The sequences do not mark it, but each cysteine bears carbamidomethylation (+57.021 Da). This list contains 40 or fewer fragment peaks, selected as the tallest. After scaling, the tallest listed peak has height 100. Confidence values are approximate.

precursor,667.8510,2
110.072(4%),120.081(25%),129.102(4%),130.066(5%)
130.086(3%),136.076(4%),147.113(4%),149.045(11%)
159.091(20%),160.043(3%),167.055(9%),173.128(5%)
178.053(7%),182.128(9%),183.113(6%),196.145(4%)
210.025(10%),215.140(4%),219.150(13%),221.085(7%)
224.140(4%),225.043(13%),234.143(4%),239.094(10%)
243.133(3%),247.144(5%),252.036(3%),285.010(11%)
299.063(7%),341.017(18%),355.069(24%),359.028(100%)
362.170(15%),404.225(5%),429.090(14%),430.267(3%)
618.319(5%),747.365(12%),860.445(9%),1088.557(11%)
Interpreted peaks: [(120.081, "imm. F"), (219.150, "a2"), (247.144, "b2"), (362.170, "b3"), (404.225, "y4"), (618.319, "y6"), (747.365, "y7"), (860.445, "y8"), (1088.557, "y10")]
Proposed peptide: FVDLIEVDAASR (prob. 0.99)
Mods: none
Monoisotopic mass: 1333.6878 Da
Mass error: -0.2 ppm
Explained intensity: 23%
Bond coverage: 6 of 11
Order not fixed by the main ion series: F1-V2, V7-D8, A9-R12

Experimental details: The digestion used trypsin. Mass spectrometer: Orbitrap Fusion. Processing: isotope clusters collapsed and converted to charge 1; other peaks left as measured.